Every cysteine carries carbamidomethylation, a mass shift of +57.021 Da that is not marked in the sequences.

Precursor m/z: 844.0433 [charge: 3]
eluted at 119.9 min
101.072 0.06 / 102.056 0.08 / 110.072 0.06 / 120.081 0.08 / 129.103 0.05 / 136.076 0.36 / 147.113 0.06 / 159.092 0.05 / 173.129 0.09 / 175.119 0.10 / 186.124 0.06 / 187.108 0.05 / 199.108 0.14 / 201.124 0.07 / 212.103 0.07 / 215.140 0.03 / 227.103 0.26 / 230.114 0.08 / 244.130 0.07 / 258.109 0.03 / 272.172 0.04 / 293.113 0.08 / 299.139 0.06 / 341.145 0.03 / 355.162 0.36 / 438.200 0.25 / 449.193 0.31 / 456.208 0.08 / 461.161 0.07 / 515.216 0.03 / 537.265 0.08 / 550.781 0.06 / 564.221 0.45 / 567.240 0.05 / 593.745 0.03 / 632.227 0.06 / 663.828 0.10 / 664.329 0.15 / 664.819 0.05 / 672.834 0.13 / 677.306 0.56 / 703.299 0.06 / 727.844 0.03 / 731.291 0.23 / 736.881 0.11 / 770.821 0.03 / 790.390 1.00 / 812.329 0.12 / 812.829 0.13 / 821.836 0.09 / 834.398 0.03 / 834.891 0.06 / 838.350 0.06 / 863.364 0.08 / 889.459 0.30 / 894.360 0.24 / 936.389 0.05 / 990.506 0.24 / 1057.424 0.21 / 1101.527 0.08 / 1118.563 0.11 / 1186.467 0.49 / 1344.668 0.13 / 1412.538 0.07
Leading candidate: CYHNGVYYEPEQTVLIDNCR
Conf.: 0.99
Molecular formula: C109H160N30O36S2
Error: +1.1 ppm
Matched intensity: 80%
Bond coverage: 14 of 19
Protein: IgGFc-binding protein (FCGBP, Q9Y6R7)
Labelled peaks:
101.072 0.06 = immonium Q / 102.056 0.08 = immonium E / 110.072 0.06 = immonium H / 120.081 0.08 = none / 129.103 0.05 = none / 136.076 0.36 = immonium Y / 147.113 0.06 = none / 159.092 0.05 = none / 173.129 0.09 = int. TV-CO / 175.119 0.10 = y(1) / 186.124 0.06 = none / 187.108 0.05 = none / 199.108 0.14 = int. EP-CO / 201.124 0.07 = int. TV / 212.103 0.07 = int. QT-H2O / 215.140 0.03 = none / 227.103 0.26 = int. EP / 230.114 0.08 = int. QT / 244.130 0.07 = none / 258.109 0.03 = int. EQ / 272.172 0.04 = none / 293.113 0.08 = int. YE / 299.139 0.06 = none / 341.145 0.03 = none / 355.162 0.36 = int. PEQ / 438.200 0.25 = none / 449.193 0.31 = y(3) / 456.208 0.08 = int. PEQT / 461.161 0.07 = b(3) / 515.216 0.03 = none / 537.265 0.08 = none / 550.781 0.06 = y(9)-H2O(2+) / 564.221 0.45 = y(4) / 567.240 0.05 = none / 593.745 0.03 = none / 632.227 0.06 = b(5) / 663.828 0.10 = y(11)-H2O(2+) / 664.329 0.15 = y(11)-H2O(2+) isotope / 664.819 0.05 = none / 672.834 0.13 = y(11)(2+) / 677.306 0.56 = y(5) / 703.299 0.06 = a(6) / 727.844 0.03 = none / 731.291 0.23 = b(6) / 736.881 0.11 = none / 770.821 0.03 = b(12)(2+) / 790.390 1.00 = y(6) / 812.329 0.12 = b(13)-H2O(2+) / 812.829 0.13 = b(13)-NH3(2+) / 821.836 0.09 = none / 834.398 0.03 = none / 834.891 0.06 = none / 838.350 0.06 = none / 863.364 0.08 = none / 889.459 0.30 = y(7) / 894.360 0.24 = b(7) / 936.389 0.05 = none / 990.506 0.24 = y(8) / 1057.424 0.21 = b(8) / 1101.527 0.08 = none / 1118.563 0.11 = y(9) / 1186.467 0.49 = b(9) / 1344.668 0.13 = y(11) / 1412.538 0.07 = none

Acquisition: Origin (species): Homo sapiens. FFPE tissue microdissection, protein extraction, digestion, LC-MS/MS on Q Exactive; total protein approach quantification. Recorded for this sample: material: colorectal tissue, microdissected cells (FFPE); clinical group: adenoma. The fragments were produced by HCD.